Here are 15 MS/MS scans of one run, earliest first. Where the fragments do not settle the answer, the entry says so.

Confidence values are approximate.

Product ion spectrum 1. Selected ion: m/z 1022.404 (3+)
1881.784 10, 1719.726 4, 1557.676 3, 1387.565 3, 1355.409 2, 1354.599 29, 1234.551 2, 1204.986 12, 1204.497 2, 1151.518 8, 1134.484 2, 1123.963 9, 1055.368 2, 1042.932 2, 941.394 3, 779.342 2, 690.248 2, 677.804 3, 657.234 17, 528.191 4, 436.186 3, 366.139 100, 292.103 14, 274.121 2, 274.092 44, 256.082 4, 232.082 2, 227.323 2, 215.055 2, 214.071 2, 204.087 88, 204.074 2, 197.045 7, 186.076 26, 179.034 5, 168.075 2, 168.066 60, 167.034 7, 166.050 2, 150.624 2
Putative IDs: {"C[Carbamidomethyl]IN[Glycan:HexNAc4Hex5NeuAc1]QSIC[Carbamidomethyl]EK": "90%"}
Calculated mass: 3064.1881 Da
Share of listed intensity explained: 85%
Peak identities:
HexNAc-2H2O: 168.066
HexNAc-H2O: 186.076
HexNAc: 204.087
NeuAc-H2O: 274.092
b2: 274.121
NeuAc: 292.103
HexHexNAc: 366.139
y3: 436.186
Hex2HexNAc: 528.191
HexHexNAcNeuAc: 657.234
Y1 2+: 677.804
Y2 2+: 779.342
Y4 2+: 941.394
Y0: 1151.518
Y1: 1354.599
Y2: 1557.676
Y3: 1719.726
Y4: 1881.784

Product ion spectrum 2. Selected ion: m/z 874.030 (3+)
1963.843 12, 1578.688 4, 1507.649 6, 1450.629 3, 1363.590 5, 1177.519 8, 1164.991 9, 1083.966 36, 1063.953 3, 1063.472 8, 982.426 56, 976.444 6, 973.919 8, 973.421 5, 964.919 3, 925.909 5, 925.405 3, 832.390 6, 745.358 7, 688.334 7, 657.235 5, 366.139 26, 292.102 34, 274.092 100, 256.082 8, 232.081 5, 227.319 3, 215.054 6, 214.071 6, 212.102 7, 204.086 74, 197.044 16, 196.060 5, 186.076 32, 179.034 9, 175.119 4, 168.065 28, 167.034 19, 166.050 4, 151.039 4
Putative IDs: {"NPSSAGSWNSGSSGPGSTGNR with O-linked sugar of composition HexNAc1Hex1NeuAc1 (+656.228 Da) (unlocalised)": "90%"}
Peak identities:
HexNAc-2H2O: 168.065
y1: 175.119
HexNAc-H2O: 186.076
HexNAc: 204.086
b2: 212.102
NeuAc-H2O: 274.092
NeuAc: 292.102
HexHexNAc: 366.139
HexHexNAcNeuAc: 657.235
y7: 688.334
y8: 745.358
y9: 832.390
y20 2+: 925.405
y20 2+ iso1: 925.909
y11: 976.444
Y0 2+: 982.426
y12: 1063.472
Y1 2+: 1083.966
y13: 1177.519
y14: 1363.590
y15: 1450.629
y16: 1507.649
y17: 1578.688
Y0: 1963.843

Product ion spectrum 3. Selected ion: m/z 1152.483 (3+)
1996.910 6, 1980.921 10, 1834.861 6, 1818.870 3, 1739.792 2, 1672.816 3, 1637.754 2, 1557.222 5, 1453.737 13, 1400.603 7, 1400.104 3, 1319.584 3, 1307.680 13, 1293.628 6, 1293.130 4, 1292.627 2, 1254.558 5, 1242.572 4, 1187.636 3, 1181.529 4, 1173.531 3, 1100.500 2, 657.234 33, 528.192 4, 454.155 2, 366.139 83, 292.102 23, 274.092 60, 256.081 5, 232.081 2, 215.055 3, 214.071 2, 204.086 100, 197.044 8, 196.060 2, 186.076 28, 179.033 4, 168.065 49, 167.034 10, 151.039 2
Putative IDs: no reliable match

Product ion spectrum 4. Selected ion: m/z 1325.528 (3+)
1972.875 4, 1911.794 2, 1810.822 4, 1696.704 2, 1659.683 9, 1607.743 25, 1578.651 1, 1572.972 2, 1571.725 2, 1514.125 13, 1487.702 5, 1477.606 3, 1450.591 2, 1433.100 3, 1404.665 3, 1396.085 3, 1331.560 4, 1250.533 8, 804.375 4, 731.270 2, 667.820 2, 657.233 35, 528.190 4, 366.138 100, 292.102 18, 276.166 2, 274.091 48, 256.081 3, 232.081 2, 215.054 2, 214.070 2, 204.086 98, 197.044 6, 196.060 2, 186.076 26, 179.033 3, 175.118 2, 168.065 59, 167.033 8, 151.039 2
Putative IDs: no reliable match

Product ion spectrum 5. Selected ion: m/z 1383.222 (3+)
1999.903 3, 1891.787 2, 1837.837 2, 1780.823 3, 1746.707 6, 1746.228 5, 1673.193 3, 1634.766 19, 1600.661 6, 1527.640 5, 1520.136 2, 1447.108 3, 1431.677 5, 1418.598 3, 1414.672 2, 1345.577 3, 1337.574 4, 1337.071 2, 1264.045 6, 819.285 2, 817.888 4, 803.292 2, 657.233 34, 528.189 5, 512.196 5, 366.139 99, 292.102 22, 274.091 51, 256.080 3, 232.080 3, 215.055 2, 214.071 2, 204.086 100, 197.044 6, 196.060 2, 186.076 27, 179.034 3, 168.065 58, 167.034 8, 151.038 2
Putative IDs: unknown

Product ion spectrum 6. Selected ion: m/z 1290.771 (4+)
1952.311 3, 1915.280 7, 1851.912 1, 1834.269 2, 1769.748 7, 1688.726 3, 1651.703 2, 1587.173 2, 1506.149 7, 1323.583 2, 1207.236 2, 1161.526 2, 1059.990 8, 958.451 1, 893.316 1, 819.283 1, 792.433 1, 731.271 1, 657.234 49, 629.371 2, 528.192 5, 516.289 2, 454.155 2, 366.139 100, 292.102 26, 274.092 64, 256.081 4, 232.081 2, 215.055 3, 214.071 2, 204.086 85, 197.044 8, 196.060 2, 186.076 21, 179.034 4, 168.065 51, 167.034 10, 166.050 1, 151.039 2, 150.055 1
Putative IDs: {"QDQC[Carbamidomethyl]IYNTTYLNVQR with an N-glycan of about 3244 Da, composition not settled": "90%"}
Peak identities:
HexNAc-2H2O: 168.065
HexNAc-H2O: 186.076
HexNAc: 204.086
NeuAc-H2O: 274.092
NeuAc: 292.102
HexHexNAc: 366.139
y4: 516.289
Hex2HexNAc: 528.192
y5: 629.371
HexHexNAcNeuAc: 657.234
y6: 792.433
Y0 2+: 958.451
Y1 2+: 1059.990
Y2 2+: 1161.526
Y4 2+: 1323.583

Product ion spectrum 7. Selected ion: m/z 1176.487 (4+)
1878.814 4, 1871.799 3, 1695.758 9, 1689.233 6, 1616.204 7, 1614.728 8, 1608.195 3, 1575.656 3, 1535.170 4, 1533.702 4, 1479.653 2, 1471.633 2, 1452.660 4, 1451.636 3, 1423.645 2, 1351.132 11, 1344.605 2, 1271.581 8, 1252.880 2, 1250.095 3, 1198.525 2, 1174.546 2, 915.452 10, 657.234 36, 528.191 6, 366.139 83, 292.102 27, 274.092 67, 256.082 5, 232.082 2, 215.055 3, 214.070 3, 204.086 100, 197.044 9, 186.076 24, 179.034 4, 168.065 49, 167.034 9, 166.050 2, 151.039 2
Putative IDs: none found

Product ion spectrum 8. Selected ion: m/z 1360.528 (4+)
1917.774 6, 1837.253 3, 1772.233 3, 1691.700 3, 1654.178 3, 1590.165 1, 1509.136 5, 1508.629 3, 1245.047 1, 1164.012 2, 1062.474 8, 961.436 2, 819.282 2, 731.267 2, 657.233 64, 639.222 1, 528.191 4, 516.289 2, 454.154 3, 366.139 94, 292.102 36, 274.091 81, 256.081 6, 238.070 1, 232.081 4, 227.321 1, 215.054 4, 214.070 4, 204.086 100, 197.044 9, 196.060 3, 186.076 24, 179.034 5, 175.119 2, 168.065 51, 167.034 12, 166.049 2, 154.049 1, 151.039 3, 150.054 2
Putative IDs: no peptide assigned

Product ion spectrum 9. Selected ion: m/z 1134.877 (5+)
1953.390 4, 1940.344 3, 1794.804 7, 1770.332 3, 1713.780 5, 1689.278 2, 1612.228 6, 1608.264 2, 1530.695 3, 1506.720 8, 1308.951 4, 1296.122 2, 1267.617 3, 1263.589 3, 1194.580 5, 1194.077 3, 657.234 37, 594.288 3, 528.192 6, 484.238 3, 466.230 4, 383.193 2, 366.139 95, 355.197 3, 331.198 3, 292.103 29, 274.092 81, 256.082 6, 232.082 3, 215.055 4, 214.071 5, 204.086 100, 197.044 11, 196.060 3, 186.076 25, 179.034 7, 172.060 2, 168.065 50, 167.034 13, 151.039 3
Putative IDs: no reliable match

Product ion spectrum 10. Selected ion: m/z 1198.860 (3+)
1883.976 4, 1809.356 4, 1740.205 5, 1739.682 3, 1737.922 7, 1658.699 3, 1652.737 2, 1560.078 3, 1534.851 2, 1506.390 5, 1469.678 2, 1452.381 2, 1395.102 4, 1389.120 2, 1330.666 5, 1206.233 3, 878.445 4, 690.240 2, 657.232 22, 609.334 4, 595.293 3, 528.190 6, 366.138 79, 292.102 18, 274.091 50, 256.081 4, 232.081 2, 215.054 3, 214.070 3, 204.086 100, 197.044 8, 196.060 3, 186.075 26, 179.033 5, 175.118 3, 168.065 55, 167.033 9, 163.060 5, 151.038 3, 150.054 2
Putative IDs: unassigned

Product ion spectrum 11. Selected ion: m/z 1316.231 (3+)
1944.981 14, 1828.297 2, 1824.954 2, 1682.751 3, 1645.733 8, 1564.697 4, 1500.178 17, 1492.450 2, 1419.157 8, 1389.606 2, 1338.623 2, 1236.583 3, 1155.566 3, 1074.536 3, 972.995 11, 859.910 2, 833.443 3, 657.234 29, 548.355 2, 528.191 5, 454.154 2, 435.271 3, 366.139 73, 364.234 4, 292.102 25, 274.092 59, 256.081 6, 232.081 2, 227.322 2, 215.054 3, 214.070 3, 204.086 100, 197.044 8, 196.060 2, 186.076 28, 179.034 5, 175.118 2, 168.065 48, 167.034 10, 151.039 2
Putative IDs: {"LLHALGGDDFLGMLN[Glycan:HexNAc4Hex5NeuAc2]R": "90%"}
Calculated mass: 3945.6706 Da
Share of listed intensity explained: 81%
Peak identities:
HexNAc-2H2O: 168.065
y1: 175.118
HexNAc-H2O: 186.076
HexNAc: 204.086
NeuAc-H2O: 274.092
NeuAc: 292.102
b3: 364.234
HexHexNAc: 366.139
b4: 435.271
Hex2HexNAc: 528.191
b5: 548.355
HexHexNAcNeuAc: 657.234
y7-NH3: 833.443
Y1 2+: 972.995
Y2 2+: 1074.536
Y3 2+: 1155.566
Y4 2+: 1236.583
Y1: 1944.981

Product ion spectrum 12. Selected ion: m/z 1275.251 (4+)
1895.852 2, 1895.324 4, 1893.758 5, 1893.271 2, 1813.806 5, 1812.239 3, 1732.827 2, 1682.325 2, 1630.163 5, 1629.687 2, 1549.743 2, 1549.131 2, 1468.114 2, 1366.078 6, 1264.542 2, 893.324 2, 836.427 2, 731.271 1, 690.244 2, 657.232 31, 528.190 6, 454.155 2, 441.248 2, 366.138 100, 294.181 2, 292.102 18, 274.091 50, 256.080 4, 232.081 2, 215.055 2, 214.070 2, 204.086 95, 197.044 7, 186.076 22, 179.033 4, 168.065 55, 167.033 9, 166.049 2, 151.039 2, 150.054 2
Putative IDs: not identified

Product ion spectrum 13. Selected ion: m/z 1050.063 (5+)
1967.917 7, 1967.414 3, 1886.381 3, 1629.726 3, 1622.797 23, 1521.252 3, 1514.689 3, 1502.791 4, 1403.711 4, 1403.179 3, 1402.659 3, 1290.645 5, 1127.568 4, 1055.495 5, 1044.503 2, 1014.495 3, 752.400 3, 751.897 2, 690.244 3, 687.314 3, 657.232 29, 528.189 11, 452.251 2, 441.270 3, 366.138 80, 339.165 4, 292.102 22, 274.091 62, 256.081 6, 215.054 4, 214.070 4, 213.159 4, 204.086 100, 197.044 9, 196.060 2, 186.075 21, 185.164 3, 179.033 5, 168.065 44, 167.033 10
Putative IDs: {"IVLDPSGSMNIYLVLDGSDSIGASN[Glycan:HexNAc4Hex5NeuAc2]FTGAK": "90%"}
Calculated mass: 5245.2788 Da
Share of listed intensity explained: 85%
Peak identities:
HexNAc-2H2O: 168.065
a2: 185.164
HexNAc-H2O: 186.075
HexNAc: 204.086
b2: 213.159
NeuAc-H2O: 274.091
NeuAc: 292.102
HexHexNAc: 366.138
b4: 441.270
Hex2HexNAc: 528.189
HexHexNAcNeuAc: 657.232
b10: 1014.495
b11: 1127.568
b12: 1290.645
b13: 1403.711
b14: 1502.791
Y0 2+: 1521.252
Y1 2+: 1622.797
Y4 2+: 1886.381
Y5 2+: 1967.414
Y5 2+ iso1: 1967.917

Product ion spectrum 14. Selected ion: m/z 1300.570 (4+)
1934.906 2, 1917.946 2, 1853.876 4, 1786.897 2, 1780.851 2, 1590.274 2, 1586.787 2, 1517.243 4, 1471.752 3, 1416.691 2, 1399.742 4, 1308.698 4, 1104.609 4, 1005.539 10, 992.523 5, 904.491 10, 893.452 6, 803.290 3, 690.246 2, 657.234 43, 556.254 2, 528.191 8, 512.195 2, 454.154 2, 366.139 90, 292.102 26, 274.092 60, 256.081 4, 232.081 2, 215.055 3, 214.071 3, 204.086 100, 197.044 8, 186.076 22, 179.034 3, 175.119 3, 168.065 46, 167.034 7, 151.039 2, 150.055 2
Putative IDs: {"ANLSSQALQMSLDYGFVTPLTSMSIR, glycosylated (about 2368 Da of glycan, composition uncertain), taking the precursor as the M+1 isotope peak": "90%"}
Peak identities:
HexNAc-2H2O: 168.065
y1: 175.119
HexNAc-H2O: 186.076
HexNAc: 204.086
NeuAc-H2O: 274.092
NeuAc: 292.102
HexHexNAc: 366.139
HexHexNAcFuc: 512.195
Hex2HexNAc: 528.191
HexHexNAcNeuAc: 657.234
y8: 904.491
y9: 1005.539
y10: 1104.609
y12: 1308.698
y13: 1471.752
Y1 2+: 1517.243
y14: 1586.787
Y1+Fuc 2+: 1590.274
Y4 2+: 1780.851
y16: 1786.897
y17: 1917.946

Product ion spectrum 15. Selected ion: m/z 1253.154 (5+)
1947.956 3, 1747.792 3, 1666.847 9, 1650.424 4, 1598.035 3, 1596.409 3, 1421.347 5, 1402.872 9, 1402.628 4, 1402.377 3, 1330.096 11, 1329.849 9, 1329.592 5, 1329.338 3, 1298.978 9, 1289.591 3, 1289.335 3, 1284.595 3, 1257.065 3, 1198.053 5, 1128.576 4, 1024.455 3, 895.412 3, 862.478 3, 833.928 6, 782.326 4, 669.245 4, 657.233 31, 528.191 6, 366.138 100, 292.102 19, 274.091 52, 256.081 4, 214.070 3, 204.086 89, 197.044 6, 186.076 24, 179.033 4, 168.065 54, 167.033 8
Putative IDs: no peptide assigned

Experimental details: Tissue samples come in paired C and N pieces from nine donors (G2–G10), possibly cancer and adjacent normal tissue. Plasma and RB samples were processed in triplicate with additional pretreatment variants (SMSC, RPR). Proteins digested either in solution (ISD) or by protein aggregation capture (PAC); optional plasma pretreatments coded SMSC and RPR; LC-MS/MS proteomics. The peptides result from digestion with trypsin. The technique used to fragment the peptides was HCD.